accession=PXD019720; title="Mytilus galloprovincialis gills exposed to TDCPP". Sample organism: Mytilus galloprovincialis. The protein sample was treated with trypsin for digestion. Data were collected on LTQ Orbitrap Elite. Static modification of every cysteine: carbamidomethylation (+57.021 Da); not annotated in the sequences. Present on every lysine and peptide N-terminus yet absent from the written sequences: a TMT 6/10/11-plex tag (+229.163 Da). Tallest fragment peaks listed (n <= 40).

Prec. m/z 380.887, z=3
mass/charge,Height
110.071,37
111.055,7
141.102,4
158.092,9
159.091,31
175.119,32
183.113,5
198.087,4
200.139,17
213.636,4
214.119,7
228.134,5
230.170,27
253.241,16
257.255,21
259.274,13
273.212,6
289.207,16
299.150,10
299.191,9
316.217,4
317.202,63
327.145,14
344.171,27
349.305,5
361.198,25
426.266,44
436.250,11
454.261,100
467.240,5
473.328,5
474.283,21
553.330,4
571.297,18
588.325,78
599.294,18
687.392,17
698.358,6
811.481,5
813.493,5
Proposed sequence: SHVNIWR
Assignment confidence: 99%
PTMs: only the fixed ones; Elemental formula: C49[13C]4H82N15[15N]O12; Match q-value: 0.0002; Neutral mass: 1139.639 Da; Stretches of unproven order: none
Peak identities:
m/z 110.071: immonium H
m/z 158.092: y1-NH3
m/z 159.091: immonium W
m/z 175.119: y1
m/z 200.139: internal-NI-CO
m/z 214.119: internal-VN
m/z 228.134: internal-NI
m/z 230.170: intact tag
m/z 289.207: a1
m/z 317.202: b1
m/z 344.171: y2-NH3
m/z 361.198: y2
m/z 426.266: a2
m/z 436.250: b2-H2O
m/z 454.261: b2
m/z 474.283: y3
m/z 553.330: b3
m/z 571.297: y4-NH3
m/z 588.325: y4
m/z 687.392: y5